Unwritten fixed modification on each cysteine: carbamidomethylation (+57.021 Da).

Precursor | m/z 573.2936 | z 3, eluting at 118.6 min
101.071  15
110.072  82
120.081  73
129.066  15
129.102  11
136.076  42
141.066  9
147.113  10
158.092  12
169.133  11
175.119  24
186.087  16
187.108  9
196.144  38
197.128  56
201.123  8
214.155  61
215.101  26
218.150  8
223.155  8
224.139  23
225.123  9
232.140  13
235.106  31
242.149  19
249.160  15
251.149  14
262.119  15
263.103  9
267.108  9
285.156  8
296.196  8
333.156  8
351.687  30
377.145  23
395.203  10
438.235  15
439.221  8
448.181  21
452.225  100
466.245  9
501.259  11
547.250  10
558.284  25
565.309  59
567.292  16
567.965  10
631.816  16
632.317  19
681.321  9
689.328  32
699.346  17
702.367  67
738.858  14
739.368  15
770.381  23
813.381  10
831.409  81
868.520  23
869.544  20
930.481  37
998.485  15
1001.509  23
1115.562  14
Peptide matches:
  QLVDFNAVEHIGYGR, 99%
PTMs: none
Monoisotopic mass: 1716.8584 Da
Error: +0.4 ppm
Share of listed intensity explained: 80%
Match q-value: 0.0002
Observed mass: 1716.859 Da
Ions assigned: 175.119: y1; 232.140: y2; 395.203: y3; 452.225: y4; 565.309: y5; 702.367: y6; 351.687: y6²⁺; 831.409: y7; 930.481: y8; 1001.509: y9; 501.259: y9²⁺; 1115.562: y10; 558.284: y10²⁺; 631.816: y11²⁺; 689.328: y12²⁺; 738.858: y13²⁺; 242.149: b2; 158.092: y1-NH3; 224.139: b2-H2O; 225.123: b2-NH3; 438.235: b4-H2O; 439.221: b4-NH3; 699.346: b6-H2O; 770.381: b7-H2O; 998.485: b9-H2O; 101.071: a1; 214.155: a2; 567.292: precursor-H2O³⁺; 186.087: NA internal; 187.108: VD-CO internal; 215.101: VD internal; 223.155: HI-CO internal; 235.106: DF-CO internal; 251.149: HI internal; 262.119: FN internal; 263.103: DF internal; 267.108: EH internal; 285.156: NAV internal; 333.156: FNA internal; 377.145: DFN internal; 448.181: DFNA internal; 110.072: immonium H; 120.081: immonium F; 136.076: immonium Y; 632.317: y11²⁺+i

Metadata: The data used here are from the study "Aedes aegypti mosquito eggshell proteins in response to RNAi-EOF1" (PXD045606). Species of origin: Aedes aegypti aegypti. Aedes aegypti females were injected with dsRNA against eggshell organizing factor 1 (EOF1) or a firefly luciferase control, then blood fed. Eggshells from mature follicles were isolated and their proteins compared by proteomics to find proteins changed by EOF1 knockdown. Experimental condition: material: eggshell from mature ovarian follicles; extract: 6 M guanidine hydrochloride extraction, gel band; time: 4 days after blood meal. Cleaved with trypsin. Which instrument? Q Exactive Plus.